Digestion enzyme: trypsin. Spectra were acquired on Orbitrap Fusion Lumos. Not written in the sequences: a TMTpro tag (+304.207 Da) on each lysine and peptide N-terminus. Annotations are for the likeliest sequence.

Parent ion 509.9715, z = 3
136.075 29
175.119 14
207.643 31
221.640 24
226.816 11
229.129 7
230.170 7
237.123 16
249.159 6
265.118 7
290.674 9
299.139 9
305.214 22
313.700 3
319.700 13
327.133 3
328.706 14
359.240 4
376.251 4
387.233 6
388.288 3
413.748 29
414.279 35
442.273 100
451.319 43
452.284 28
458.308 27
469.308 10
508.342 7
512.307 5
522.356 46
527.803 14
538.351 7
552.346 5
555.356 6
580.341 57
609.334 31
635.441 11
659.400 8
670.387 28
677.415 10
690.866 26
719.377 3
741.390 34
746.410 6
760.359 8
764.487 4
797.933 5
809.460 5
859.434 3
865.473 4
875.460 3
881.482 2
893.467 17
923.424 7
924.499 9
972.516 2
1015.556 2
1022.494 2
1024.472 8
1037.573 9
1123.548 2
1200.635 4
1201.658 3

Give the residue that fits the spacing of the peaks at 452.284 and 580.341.
It works out to 128.057, which fits glutamine (Q) (residue mass 128.059).

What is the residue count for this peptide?
Residues: 8.

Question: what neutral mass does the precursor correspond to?
1526.893 Da, obtained as 3 × (m/z − 1.00728).

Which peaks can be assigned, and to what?
451.319 -> y1, 522.356 -> y2, 635.441 -> y3, 764.487 -> y4, 452.284 -> b1, 580.341 -> b2, 893.467 -> b5, 746.410 -> b4-H2O, 875.460 -> b5-H2O, 552.346 -> a2, 865.473 -> a5, 305.214 -> intact tag

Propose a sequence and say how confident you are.
FQPSEIAK (confident, 99%)

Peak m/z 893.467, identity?
The annotation at m/z 893.467 is b5, which stands for the first 5 residues (FQPSE), charge 1+.